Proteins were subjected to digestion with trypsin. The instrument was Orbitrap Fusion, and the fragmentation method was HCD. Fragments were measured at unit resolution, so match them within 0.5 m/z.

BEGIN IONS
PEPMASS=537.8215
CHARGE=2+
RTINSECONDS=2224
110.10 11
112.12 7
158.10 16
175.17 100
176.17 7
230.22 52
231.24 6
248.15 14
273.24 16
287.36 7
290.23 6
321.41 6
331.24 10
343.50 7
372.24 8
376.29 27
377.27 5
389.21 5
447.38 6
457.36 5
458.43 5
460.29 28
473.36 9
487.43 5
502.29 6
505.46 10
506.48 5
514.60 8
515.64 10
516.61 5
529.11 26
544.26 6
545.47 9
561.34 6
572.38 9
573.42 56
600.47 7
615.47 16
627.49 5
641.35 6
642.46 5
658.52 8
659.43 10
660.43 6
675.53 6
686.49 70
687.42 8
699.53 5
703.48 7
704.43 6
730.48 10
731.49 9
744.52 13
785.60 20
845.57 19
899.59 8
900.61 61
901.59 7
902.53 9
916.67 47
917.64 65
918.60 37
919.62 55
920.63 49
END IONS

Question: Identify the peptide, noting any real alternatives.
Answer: (tmt)-TELLVDR (prob. 0.99)

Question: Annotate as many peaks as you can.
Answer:
ion	m/z
y1-NH3	158.10
y1	175.17
y2-NH3	273.24
y2	290.23
b1	331.24
y3-NH3	372.24
y3	389.21
b2	460.29
y4	502.29
precursor-H2O^2+	529.11
a3	545.47
b3	573.42
y5	615.47
a4	658.52
b4	686.49
b4 iso1	687.42
y6	744.52
b5	785.60
b6	900.61
b6 iso1	901.59